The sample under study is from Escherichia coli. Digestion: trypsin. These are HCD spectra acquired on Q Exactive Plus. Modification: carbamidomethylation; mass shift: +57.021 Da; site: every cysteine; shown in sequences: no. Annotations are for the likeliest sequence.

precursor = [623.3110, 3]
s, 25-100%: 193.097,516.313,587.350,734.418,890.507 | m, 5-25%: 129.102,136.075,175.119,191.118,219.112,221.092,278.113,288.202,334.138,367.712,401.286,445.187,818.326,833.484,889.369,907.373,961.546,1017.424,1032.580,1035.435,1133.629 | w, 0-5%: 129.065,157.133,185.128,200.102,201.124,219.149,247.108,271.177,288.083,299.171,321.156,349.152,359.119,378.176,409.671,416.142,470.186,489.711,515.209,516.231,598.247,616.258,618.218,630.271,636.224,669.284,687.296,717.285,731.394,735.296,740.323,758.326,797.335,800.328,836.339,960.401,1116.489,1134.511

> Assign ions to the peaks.
y1	175.12
y2	288.20
y3	401.29
y4	516.31
y5	587.35
y6	734.42
y6^2+	367.71
y7	833.48
y8	890.51
y9	961.55
y10	1032.58
y11	1133.63
b2	221.09
b3	278.11
b4	349.15
b7	636.22
b8	735.30
b9	836.34
b10	907.37
b12	1035.44
b13	1134.51
y2-NH3	271.18
b7-H2O	618.22
b8-H2O	717.29
b9-H2O	818.33
b10-H2O	889.37
b11-H2O	960.40
b12-H2O	1017.42
b13-H2O	1116.49
a2	193.10
a4	321.16
int. GA	129.07
int. FA-CO	191.12
int. AAG	200.10
int. VT	201.12
int. FA	219.11
int. GN[+0.9840]D	288.08
int. AAGV	299.17
int. FAD	334.14
int. AGN[+0.9840]D	359.12
imm. Y	136.08

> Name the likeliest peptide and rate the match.
GYGAGN[+0.9840]DVTAAGVFADLLR 95%